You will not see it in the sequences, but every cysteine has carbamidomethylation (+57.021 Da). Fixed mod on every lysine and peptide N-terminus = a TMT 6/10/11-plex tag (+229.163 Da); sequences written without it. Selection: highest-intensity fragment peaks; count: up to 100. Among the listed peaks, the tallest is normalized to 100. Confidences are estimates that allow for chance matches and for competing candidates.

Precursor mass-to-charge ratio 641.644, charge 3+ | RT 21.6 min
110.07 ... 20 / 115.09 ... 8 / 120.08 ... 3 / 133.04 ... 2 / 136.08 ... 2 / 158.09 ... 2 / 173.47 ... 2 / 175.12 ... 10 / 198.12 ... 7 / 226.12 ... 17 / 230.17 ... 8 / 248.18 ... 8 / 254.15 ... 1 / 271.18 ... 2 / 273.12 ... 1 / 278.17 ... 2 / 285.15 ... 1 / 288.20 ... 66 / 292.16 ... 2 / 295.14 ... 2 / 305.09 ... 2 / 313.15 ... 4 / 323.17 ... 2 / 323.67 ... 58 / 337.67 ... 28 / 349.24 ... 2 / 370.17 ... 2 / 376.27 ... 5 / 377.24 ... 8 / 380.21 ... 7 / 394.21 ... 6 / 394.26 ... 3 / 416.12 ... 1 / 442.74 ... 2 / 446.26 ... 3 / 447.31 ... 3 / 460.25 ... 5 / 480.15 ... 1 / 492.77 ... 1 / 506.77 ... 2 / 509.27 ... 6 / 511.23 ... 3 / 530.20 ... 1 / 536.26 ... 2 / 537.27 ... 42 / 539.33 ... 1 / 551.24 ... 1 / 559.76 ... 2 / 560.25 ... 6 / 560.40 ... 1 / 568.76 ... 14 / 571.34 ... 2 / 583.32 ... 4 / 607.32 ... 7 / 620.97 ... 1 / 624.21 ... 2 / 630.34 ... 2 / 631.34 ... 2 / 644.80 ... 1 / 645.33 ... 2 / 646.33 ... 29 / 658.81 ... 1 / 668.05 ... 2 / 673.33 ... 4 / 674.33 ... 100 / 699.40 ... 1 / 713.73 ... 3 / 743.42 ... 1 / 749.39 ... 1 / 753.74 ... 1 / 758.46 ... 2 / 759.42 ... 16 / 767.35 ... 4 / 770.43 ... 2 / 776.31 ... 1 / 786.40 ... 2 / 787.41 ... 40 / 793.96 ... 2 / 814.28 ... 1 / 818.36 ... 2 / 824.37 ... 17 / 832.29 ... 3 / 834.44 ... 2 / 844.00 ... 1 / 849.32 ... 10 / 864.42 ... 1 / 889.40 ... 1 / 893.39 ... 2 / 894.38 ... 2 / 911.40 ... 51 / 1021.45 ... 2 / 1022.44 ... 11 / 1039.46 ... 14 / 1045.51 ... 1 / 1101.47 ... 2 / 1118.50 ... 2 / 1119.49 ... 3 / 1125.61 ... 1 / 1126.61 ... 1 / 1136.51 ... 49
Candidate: FCHLPQSGCFGDLR
Confidence: 99%
Modified residues: only the fixed ones | Theoretical neutral mass: 1921.9130 Da | Matched intensity: 78% | Source protein: Histidine biosynthesis trifunctional protein (CTHT_0060690, G0SF38) | Measured neutral mass: 1921.910 Da | Residues the ladder does not order: G11-D12
Matched peaks:
* 110.07 = immonium H
* 120.08 = immonium F
* 133.04 = immonium C(cam)
* 158.09 = y1-NH3
* 175.12 = y1
* 198.12 = int PQ-CO
* 226.12 = int PQ
* 230.17 = whole tag
* 271.18 = y2-NH3
* 273.12 = int QSG
* 288.20 = y2
* 295.14 = int PQS-H2O
* 305.09 = int SGC
* 313.15 = int PQS
* 337.67 = b3^2
* 349.24 = a1
* 370.17 = int PQSG
* 377.24 = b1
* 394.21 = b4^2
* 442.74 = b5^2
* 460.25 = y4
* 480.15 = int CFGD
* 506.77 = b6^2
* 509.27 = a2
* 511.23 = y9-H2O^2
* 530.20 = int PQSGC
* 537.27 = b2
* 559.76 = y10-H2O^2
* 560.25 = y10-NH3^2
* 568.76 = y10^2
* 607.32 = y5
* 646.33 = a3
* 658.81 = b9^2
* 674.33 = b3
* 759.42 = a4
* 767.35 = y6
* 787.41 = b4
* 818.36 = b12^2
* 824.37 = y7
* 893.39 = y8-H2O
* 894.38 = y8-NH3
* 911.40 = y8
* 1021.45 = y9-H2O
* 1022.44 = y9-NH3
* 1039.46 = y9
* 1118.50 = y10-H2O
* 1119.49 = y10-NH3
* 1136.51 = y10

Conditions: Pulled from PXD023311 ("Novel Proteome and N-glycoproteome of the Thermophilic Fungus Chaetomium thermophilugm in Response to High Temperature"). This one is from Thermochaetoides thermophila. Enzyme used for proteolysis: trypsin. Fragmentation was carried out by HCD, with Q Exactive Plus as the instrument.